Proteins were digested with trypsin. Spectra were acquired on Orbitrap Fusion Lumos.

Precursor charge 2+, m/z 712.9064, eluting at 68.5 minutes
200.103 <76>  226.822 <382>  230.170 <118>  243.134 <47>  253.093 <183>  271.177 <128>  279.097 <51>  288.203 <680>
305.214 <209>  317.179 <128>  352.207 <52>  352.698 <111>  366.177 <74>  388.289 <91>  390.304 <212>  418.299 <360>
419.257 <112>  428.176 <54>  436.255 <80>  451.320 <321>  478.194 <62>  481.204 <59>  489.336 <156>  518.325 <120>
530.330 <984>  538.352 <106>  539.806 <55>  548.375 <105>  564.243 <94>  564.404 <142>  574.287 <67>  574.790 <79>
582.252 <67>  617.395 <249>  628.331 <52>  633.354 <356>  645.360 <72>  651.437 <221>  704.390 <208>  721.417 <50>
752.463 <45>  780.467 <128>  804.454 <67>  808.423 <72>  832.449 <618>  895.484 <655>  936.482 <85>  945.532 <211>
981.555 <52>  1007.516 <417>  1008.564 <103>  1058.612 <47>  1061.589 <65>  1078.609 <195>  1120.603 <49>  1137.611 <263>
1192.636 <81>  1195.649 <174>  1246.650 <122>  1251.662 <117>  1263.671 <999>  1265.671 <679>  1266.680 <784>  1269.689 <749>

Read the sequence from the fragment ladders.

Precursor m/z 712.9064 at 2+ works out to 1423.798 Da neutral mass.

From a start of water plus a proton (19.018), the y ions read from the C-terminal end:
y2 288.203: +269.185 = a gap that could be L/I + R
y4 530.330: +242.127 = a gap that could be E + L/I
y5 645.360: +115.030 = D
y6 808.423: +163.063 = Y
y7 936.482: +128.059 = Q
y8 1007.516: +71.034 = A
From the last y ion to the intact peptide (MH+): 417.29 = L/I with the terminal +304.21

b-ion ladder, read starting at the N-terminus, from a single proton (1.007):
b1 418.299: +417.292 = L/I with the terminal +304.21
b2 489.336: +71.037 = A
b3 617.395: +128.059 = Q
b5 895.484: +278.089 = a gap that could be D + Y, or F + M, or M + M(+15.99)
b6 1008.564: +113.080 = L/I
b7 1137.611: +129.047 = E
Subtracting water and the last b ion from MH+: 269.18 = a gap that could be L/I + R

Together the steps give (+304.21)-LAQYDLE<269.185>, with each open stretch written as its mass. Each L may be isoleucine.

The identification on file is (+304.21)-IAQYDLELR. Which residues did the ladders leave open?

LR weighs 269.185, for the gap of 269.185.
Total: 1423.800 Da calculated, 1423.798 Da from the precursor.

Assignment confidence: near certain, 99%
Fragment annotation: y2-17 = 271.177; y2 = 288.203; tag ion = 305.214; a1 = 390.304; b1 = 418.299; internal AQYD = 478.194; b2 = 489.336; y4 = 530.330; b3 = 617.395; y5-17 = 628.331; y5 = 645.360; precursor-17(2+) = 704.390; y6 = 808.423; b5 = 895.484; y7 = 936.482; y8 = 1007.516; b6 = 1008.564; b7 = 1137.611
Apparently also in the isolation window: (+304.21)-NVDAQLLPSNESLK(+304.21) [z=3] - y1 = 451.320; b2 = 518.325; y2 = 564.404; b3 = 633.354; y3 = 651.437; b5 = 832.449; b6 = 945.532; y6 = 981.555; b7 = 1058.612; y7 = 1078.609